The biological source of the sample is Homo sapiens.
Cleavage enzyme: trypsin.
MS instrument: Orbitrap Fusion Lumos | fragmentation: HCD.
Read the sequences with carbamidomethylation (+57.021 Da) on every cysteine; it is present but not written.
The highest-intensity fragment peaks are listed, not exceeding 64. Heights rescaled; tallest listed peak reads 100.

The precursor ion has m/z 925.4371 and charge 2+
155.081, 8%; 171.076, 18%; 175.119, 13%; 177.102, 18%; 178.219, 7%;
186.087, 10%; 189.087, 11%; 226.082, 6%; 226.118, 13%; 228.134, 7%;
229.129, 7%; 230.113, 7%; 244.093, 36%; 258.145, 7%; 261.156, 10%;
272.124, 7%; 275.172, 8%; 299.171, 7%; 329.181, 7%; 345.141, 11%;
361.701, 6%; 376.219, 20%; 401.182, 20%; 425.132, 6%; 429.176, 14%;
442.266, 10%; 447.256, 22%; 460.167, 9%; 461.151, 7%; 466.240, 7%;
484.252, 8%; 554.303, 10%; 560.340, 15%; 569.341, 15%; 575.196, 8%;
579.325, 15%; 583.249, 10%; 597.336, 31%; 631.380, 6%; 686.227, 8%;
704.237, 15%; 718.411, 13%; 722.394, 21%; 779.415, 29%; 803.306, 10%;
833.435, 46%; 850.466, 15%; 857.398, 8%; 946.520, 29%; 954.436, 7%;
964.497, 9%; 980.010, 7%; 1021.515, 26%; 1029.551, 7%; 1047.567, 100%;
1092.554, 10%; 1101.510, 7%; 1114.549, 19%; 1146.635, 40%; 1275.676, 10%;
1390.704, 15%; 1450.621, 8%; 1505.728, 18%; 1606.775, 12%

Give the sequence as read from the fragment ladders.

With m/z 925.4371 and charge 2+, the precursor has a neutral mass of 1848.860 Da.

Take water plus a proton (19.018) as the start and read the y series from the C-terminus:
y2 275.172: +256.154 = a mass that would fit K + Q
y3 376.219: +101.047 = T
y4 447.256: +71.037 = A
y5 560.340: +113.084 = L/I
y6 631.380: +71.040 = A
y7 718.411: +87.031 = S
y8 833.435: +115.024 = D
y9 946.520: +113.085 = L/I
y10 1047.567: +101.047 = T
y11 1146.635: +99.068 = V
y12 1275.676: +129.041 = maybe E
y13 1390.704: +115.028 = D
y14 1505.728: +115.024 = D
y15 1606.775: +101.047 = T
Step from the final y ion to the whole peptide (MH+): 243.09 = a mass that would fit D + Q, or E + N, or G + W

Reading from the N-terminal end, the b series starts at a proton (1.007):
b2 244.093: +243.086 = a mass that would fit D + Q, or E + N, or G + W
b3 345.141: +101.048 = T
b4 460.167: +115.026 = D
b5 575.196: +115.029 = D
b6 704.237: +129.041 = maybe E
b7 803.306: +99.069 = V

Partial sequence: (243.086 Da)TDD(129.041 Da)VTLDSALAT(256.154 Da). L = Leu or Ile.

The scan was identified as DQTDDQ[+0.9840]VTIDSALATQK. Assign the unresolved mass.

Gap 243.086 -> DQ (243.086)
Gap 129.041 -> Q[+0.9840] (129.043)
Gap 256.154 -> QK (256.154)
Peptide mass: 1848.859 Da (calculated).

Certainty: 99%
Assigned peaks: b2-H2O = 226.082, internal QT = 230.113, b2 = 244.093, y2-NH3 = 258.145, y2 = 275.172, b3 = 345.141, y3 = 376.219, y4 = 447.256, b4 = 460.167, internal TDDQ[+0.9840] = 461.151, y5 = 560.340, b5 = 575.196, y6 = 631.380, b6-H2O = 686.227, b6 = 704.237, y7 = 718.411, b7 = 803.306, y8 = 833.435, y9 = 946.520, y10-H2O = 1029.551, y10 = 1047.567, y11 = 1146.635, y12 = 1275.676, y13 = 1390.704, y14 = 1505.728, y15 = 1606.775